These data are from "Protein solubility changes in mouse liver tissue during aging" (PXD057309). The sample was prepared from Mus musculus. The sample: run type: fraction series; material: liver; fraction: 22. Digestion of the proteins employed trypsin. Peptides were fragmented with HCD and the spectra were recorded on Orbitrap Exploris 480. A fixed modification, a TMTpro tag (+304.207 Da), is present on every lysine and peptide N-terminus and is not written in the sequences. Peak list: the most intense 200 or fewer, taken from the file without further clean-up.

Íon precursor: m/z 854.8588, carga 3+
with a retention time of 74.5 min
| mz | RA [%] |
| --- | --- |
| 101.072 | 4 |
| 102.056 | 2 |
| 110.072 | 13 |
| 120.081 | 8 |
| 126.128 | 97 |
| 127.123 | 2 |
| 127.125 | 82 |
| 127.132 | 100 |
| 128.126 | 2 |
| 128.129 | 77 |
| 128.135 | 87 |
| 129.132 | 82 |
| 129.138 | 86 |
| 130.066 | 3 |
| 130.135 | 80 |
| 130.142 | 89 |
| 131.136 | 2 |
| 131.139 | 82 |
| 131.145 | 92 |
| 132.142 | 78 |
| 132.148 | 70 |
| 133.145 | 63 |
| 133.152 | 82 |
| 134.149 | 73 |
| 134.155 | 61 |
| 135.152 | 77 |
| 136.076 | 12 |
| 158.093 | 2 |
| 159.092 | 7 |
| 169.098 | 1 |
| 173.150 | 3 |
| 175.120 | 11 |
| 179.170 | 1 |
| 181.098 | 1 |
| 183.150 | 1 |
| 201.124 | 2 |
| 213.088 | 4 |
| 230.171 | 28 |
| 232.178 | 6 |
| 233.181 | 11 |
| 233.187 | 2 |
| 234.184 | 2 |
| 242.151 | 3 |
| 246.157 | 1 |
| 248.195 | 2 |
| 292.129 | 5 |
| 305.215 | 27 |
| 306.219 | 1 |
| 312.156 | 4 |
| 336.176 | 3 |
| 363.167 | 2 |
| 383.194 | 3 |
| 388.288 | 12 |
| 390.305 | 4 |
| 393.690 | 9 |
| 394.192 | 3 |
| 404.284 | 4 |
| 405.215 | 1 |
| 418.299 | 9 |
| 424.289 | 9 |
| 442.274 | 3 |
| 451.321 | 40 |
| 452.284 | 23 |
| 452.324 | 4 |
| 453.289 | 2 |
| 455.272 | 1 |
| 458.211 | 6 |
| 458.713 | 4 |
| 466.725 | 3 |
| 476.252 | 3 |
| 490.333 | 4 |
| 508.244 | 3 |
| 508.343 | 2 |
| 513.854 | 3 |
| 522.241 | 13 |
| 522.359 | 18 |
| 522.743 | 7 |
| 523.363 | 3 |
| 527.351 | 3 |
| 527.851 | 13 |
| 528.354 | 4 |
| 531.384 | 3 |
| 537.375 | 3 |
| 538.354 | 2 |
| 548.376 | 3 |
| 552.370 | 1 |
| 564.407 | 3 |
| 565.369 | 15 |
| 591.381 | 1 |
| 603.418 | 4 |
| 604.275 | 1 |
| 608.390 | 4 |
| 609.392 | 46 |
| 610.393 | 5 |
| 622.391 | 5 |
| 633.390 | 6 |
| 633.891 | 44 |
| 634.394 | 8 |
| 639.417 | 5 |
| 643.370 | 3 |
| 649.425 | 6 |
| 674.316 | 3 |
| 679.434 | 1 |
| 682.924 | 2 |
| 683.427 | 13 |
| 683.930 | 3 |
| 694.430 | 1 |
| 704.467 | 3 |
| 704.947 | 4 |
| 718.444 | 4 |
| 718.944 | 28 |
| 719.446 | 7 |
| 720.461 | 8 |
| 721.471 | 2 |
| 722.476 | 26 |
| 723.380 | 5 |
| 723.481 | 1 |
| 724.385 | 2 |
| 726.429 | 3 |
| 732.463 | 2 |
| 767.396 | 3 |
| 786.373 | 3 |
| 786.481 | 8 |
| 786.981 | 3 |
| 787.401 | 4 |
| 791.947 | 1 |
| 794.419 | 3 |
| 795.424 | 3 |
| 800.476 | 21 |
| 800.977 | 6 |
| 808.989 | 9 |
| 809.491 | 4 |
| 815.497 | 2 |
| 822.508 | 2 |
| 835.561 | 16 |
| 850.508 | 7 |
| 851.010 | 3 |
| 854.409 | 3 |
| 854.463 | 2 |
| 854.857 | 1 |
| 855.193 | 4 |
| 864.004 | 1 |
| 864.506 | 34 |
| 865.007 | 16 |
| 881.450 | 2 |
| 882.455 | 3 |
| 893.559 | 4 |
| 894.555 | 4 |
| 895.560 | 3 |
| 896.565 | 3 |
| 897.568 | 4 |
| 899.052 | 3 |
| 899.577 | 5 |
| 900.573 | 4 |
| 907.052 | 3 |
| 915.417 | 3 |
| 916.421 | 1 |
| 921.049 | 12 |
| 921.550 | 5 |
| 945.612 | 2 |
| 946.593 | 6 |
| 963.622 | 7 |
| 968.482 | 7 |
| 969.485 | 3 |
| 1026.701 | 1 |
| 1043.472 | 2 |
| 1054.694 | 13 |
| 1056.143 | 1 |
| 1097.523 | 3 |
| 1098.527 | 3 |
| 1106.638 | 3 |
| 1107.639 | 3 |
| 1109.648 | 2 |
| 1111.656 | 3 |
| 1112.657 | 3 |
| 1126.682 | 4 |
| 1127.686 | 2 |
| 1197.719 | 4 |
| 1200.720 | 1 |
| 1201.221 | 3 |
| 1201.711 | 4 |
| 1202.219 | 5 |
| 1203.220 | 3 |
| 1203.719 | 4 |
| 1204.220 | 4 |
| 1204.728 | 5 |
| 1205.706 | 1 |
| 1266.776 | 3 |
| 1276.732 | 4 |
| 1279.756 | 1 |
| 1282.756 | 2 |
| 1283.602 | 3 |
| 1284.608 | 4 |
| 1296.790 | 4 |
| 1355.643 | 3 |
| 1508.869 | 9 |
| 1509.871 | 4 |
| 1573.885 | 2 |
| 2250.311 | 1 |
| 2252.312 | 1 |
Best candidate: FIGKPDVAYQLISAK
P(correct): 0.99
Chemical formula: C102[13C]21H199N21[15N]6O30
Monoisotopic mass: 2561.5403 Da
Mass error: +5.6 ppm
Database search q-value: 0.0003
Species: Mus musculus
Observed mass: 2561.555 Da
Stretches of unproven order: P5-D6
Fragment annotation: immonium Q 101.07 | immonium F 120.08 | reporter ion 126.13 | reporter ion 127.12 | reporter ion 127.13 | reporter ion 127.13 | reporter ion 128.13 | reporter ion 128.13 | reporter ion 128.14 | reporter ion 129.13 | reporter ion 129.14 | reporter ion 130.14 | reporter ion 130.14 | reporter ion 131.14 | reporter ion 131.14 | reporter ion 131.15 | reporter ion 132.14 | reporter ion 132.15 | reporter ion 133.15 | reporter ion 133.15 | reporter ion 134.15 | reporter ion 134.16 | reporter ion 135.15 | immonium Y 136.08 | internal-IS 201.12 | internal-PD 213.09 | internal-QL 242.15 | internal-YQ 292.13 | tag ion 305.22 | tag ion M+1 306.22 | internal-PDV 312.16 | internal-AYQ 363.17 | internal-PDVA 383.19 | internal-YQL 405.22 | a1+ 424.29 | y1+ 451.32 | b1+ 452.28 | y1+ M+1 452.32 | b1+ M+1 453.29 | internal-AYQL 476.25 | internal-GK 490.33 | y2+ 522.36 | y2+ M+1 523.36 | b4++ 527.85 | b4++ M+1 528.35 | a2+ 537.38 | b2+ 565.37 | y3-H2O+ 591.38 | internal-IGK 603.42 | y3+ 609.39 | y3+ M+1 610.39 | b3+ 622.39 | b6++ 633.89 | b6++ M+1 634.39 | internal-PDVAYQ 674.32 | b7++ 683.43 | b7++ M+1 683.93 | y4-H2O+ 704.47 | b8++ 718.94 | b8++ M+1 719.45 | y4+ 722.48 | y4+ M+1 723.48 | b9++ 800.48 | b9++ M+1 800.98 | y5+ 835.56 | precursor+++ 854.86 | precursor+++ M+1 855.19 | b10++ 864.51 | b10++ M+1 865.01 | b11++ 921.05 | b11++ M+1 921.55 | y6-H2O+ 945.61 | y6-NH3+ 946.59 | y6+ 963.62 | a4+ 1026.70 | b4+ 1054.69 | y14++ 1056.14 | y7-NH3+ 1109.65 | y7+ 1126.68 | y7+ M+1 1127.69 | y8+ 1197.72 | b6+ 1266.78 | y9-NH3+ 1279.76 | y9+ 1296.79 | y11+ 1508.87 | y11+ M+1 1509.87